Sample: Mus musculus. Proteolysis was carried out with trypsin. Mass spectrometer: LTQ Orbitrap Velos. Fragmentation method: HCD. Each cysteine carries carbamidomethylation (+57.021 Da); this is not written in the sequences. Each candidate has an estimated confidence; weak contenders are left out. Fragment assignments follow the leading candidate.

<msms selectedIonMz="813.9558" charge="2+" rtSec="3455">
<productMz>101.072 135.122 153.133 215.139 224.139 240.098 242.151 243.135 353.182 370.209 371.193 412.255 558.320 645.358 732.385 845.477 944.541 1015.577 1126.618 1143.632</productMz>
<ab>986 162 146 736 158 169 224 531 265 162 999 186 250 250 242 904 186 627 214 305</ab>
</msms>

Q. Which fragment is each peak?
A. y1 +K(+6.02) 153.13; y4 +YLE 558.32; y5 +S 645.36; y6 +S 732.39; y7 +L 845.48; y8 +V 944.54; y9 +A 1015.58; y10 +Q 1143.63; b2 +LE 243.14; b3 +Q 371.19; y1-H2O 135.12; y10-NH3 1126.62; b3-H2O 353.18; a2 215.14; int(QL) 242.15; int(QLQ) 370.21; int(LQAV) 412.26; Imm-Q 101.07

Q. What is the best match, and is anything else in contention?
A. LEQLQAVLSSYLEK(+6.02)
Probability correct: 99%

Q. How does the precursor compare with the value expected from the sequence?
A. Taking 813.9559 as the calculated m/z, the error equals -0.1 ppm.